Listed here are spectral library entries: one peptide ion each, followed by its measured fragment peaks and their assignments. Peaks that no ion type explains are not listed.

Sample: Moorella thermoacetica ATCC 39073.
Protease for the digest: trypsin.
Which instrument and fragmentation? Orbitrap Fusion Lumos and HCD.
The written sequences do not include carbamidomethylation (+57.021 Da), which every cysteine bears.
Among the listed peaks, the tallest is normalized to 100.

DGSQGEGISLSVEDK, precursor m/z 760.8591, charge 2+
129.102 25 "y1-H2O"
130.086 22 "y1-NH3"
147.113 26 "y1"
242.077 22 "b3-H2O"
373.170 29 "y3-H2O"
490.250 27 "y4"
577.282 66 "y5"
690.368 26 "y6"
777.402 95 "y7"
947.508 100 "y9"
1076.535 33 "y10"
1133.576 94 "y11"
Conf.: very high

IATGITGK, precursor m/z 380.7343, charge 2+
129.103 49 "y1-H2O"
130.087 32 "y1-NH3"
147.113 40 "y1"
157.134 13 "a2"
185.129 6 "b2"
201.124 100 "y4-NH3++"
204.134 7 "y2"
305.183 22 "y3"
475.288 6 "y5"
576.337 14 "y6"
629.365 8 "y7-H2O"
647.371 15 "y7"
Conf.: high